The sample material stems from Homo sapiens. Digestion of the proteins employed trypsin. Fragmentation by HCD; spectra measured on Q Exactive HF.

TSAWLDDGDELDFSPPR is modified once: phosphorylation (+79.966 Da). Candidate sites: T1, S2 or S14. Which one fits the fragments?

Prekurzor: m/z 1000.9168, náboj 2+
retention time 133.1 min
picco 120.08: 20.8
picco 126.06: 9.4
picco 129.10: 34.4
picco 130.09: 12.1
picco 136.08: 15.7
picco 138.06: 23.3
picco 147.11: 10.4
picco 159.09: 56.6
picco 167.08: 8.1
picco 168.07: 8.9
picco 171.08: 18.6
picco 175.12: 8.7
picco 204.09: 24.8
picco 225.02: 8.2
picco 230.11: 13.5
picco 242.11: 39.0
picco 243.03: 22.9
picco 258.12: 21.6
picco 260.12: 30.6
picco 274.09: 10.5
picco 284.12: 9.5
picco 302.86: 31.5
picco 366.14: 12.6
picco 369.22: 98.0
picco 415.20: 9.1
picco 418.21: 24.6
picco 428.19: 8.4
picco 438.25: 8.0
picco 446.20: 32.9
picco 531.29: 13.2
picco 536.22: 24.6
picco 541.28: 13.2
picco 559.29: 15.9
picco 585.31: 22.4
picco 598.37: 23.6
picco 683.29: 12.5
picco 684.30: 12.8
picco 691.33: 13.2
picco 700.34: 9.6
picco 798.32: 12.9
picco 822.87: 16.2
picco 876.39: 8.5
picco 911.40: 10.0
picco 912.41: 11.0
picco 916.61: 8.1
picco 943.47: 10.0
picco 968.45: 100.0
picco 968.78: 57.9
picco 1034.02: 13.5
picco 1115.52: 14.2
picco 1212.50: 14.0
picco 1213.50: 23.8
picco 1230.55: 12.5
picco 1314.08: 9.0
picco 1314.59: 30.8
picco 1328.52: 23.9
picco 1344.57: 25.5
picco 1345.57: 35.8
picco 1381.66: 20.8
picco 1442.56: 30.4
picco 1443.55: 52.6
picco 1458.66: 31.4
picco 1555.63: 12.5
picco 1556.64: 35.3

Position of the modification: S14. Written out: TSAWLDDGDELDFS(ph)PPR. Evidence: b3 at 260.12, b4 at 446.20 and y12 at 1442.56. Fits S14. Does not fit S2. The observation of b3 at 260.12, b4 at 446.20 and y12 at 1442.56 is consistent with S14 and inconsistent with T1.

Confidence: 99%
Labelled peaks:
* 175.12 = y1
* 369.22 = y3
* 536.22 = y4
* 683.29 = y5
* 798.32 = y6
* 911.40 = y7
* 1212.50 = y10
* 1442.56 = y12
* 1555.63 = y13
* 260.12 = b3
* 446.20 = b4
* 559.29 = b5
* 438.25 = y4-H3PO4
* 585.31 = y5-H3PO4
* 700.34 = y6-H3PO4
* 1344.57 = y12-H3PO4
* 171.08 = b2-H2O
* 242.11 = b3-H2O
* 428.19 = b4-H2O
* 541.28 = b5-H2O
* 418.21 = a4
* 531.29 = a5
* 415.20 = internal WLD
* 120.08 = F immonium
* 159.09 = W immonium
* 912.41 = y7 M+1
* 1345.57 = y12-H3PO4 M+1
* 1443.55 = y12 M+1